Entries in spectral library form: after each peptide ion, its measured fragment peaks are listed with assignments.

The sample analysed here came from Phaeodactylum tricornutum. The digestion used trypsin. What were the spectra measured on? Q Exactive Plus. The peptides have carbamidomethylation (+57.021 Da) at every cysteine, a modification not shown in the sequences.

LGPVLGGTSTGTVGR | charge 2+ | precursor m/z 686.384
99.485 7
101.071 24
102.055 14
110.071 25
115.087 9
120.081 21
127.087 9
129.066 4
129.102 62
130.065 6
130.086 12
136.076 43
141.066 6
143.118 31 a_2
147.113 17
155.081 18
158.092 7 y_1-NH3
159.092 7
169.133 54
171.112 21 b_2
173.128 21
175.119 36 y_1
183.149 19
185.092 10
187.107 6
189.086 6
197.128 29
201.123 17
204.134 8
211.144 10
213.086 13
216.098 4 int. GGT
226.118 11
226.154 15
244.165 8
254.149 22 int. GPV
268.164 15 b_3
286.140 7
288.202 7
299.172 7
310.210 6 int. PVL
339.240 28 a_4
367.232 20 b_4
435.294 6
452.323 9
466.241 6
506.782 6
507.270 7
604.322 7
622.330 17
673.353 12
677.354 9 y_7
747.358 9
789.417 4
790.415 9
835.424 22 y_9
876.405 18
892.444 100 y_10
1005.531 54 y_11
1012.534 7
1033.514 8
1072.575 6
1086.531 8
1104.584 7 y_12
Conf.: firm

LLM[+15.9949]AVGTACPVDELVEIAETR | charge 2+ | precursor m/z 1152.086
175.118 12 y_1
180.101 5
191.085 7 int. M[+15.9949]A-CO
199.180 7 a_2
212.102 4
219.079 23 int. M[+15.9949]A
227.174 10 b_2
261.126 8 int. LM[+15.9949]
276.165 29 y_2
284.196 4
290.152 9
310.212 4 b_3-CH4SO
318.147 24 int. M[+15.9949]AV
332.163 19 int. LM[+15.9949]A
360.157 19
374.210 39 b_3
386.207 5
397.283 4
403.238 7
405.209 10 y_3
417.252 7 a_4
431.232 19 int. LM[+15.9949]AV
441.201 4
445.247 51 b_4
458.199 4
459.221 5 y_4-NH3
476.246 32 y_4
480.317 11 b_5-CH4SO
499.293 6
516.324 13 a_5
529.242 2
537.337 7 b_6-CH4SO
544.316 15 b_5
554.280 2 int. PVDEL
571.292 4
589.329 25 y_5
601.334 5 b_6
638.386 4 b_7-CH4SO
642.327 5
656.342 2
684.372 6 b_7-H2O
691.413 4
702.381 4 b_7
718.371 25 y_6
755.406 11 b_8-H2O
773.421 5 b_8
817.438 13 y_7
930.526 12 y_8
931.517 5
1059.569 34 y_9
1174.590 15 y_10
1273.665 4 y_11
1370.713 96 y_12
1512.736 5 y_13-H2O
1513.731 6 y_13-NH3
1530.744 65 y_13
1601.786 34 y_14
1702.831 23 y_15
1741.833 13 y_16-H2O
1742.833 16 y_16-NH3
1759.848 100 y_16
1858.933 17 y_17
1859.913 14
1929.959 12 y_18
Conf.: firm